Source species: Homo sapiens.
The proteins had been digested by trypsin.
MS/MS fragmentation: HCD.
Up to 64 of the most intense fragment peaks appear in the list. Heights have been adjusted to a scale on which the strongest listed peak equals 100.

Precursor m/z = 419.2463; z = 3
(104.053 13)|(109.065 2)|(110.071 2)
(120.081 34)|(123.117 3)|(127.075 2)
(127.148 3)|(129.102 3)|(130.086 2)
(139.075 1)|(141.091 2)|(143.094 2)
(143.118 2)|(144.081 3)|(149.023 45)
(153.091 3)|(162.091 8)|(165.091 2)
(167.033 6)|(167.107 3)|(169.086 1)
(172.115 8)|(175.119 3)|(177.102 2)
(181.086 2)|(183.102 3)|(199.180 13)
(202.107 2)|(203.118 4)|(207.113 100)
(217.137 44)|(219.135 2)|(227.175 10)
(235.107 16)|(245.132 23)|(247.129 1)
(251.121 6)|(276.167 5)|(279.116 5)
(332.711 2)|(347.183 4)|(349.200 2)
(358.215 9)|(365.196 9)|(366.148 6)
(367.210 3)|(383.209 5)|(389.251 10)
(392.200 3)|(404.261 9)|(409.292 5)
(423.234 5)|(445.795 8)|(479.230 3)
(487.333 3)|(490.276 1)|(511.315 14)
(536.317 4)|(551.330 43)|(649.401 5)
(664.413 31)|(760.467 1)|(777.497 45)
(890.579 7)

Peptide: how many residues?
Residues: 10.

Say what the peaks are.
immonium M	104.053
immonium F	120.081
y_1-H2O	129.102
y_1-NH3	130.086
internal-IL-CO	199.180
a_2	207.113
internal-MI-CO	217.137
internal-IL	227.175
b_2	235.107
internal-MI	245.132
internal-FM-CO	251.121
y_4++	276.167
internal-FM	279.116
y_5++	332.711
internal-MIL	358.215
b_3	366.148
y_6++	389.251
internal-FMI	392.200
y_3	404.261
y_7++	445.795
b_4	479.230
y_8++	511.315
y_4	551.330
y_5	664.413
y_6-NH3	760.467
y_6	777.497
y_7	890.579

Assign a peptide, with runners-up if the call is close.
SFMILIFTRK (confidence 0.99)